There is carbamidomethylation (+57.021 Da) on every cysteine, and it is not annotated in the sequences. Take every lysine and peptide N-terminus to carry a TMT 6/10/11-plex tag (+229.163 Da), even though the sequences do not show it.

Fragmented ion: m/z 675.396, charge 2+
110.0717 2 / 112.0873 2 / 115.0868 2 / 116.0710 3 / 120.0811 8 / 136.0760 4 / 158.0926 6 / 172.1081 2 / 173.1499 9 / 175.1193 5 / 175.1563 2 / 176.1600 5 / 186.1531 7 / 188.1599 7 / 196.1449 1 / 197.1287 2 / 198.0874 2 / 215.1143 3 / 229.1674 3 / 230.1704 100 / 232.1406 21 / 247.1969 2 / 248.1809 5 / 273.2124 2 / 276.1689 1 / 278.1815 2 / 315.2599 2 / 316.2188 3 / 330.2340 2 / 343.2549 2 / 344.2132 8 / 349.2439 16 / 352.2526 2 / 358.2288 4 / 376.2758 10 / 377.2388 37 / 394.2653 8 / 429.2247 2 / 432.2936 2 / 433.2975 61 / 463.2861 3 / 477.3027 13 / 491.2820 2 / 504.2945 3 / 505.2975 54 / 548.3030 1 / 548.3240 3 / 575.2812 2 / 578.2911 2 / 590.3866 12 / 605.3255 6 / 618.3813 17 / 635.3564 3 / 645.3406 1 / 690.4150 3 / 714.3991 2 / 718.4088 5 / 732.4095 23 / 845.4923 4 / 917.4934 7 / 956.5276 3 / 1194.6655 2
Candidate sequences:
1) FQLPSDGK	0.99
Mods: only the fixed ones
Molecular formula: C56[13C]8H102N12[15N]2O17
Calculated monoisotopic mass: 1348.7756 Da
Bond coverage: 7 of 7
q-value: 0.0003
Residues whose order the peaks leave open: none
Peak annotations: 376.2758: y1; 433.2975: y2; 548.3240: y3; 635.3564: y4; 732.4095: y5; 845.4923: y6; 377.2388: b1; 505.2975: b2; 618.3813: b3; 917.4934: b6; 714.3991: y5-18; 956.5276: y7-17; 349.2439: a1; 477.3027: a2; 590.3866: a3; 120.0811: imm(F); 230.1704: cleaved tag

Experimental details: The sample originates from Emiliania huxleyi. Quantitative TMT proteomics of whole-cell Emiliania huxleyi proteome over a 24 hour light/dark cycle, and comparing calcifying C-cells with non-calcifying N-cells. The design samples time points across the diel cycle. The proteins were cleaved with trypsin. Instrument: Q Exactive HF, HCD.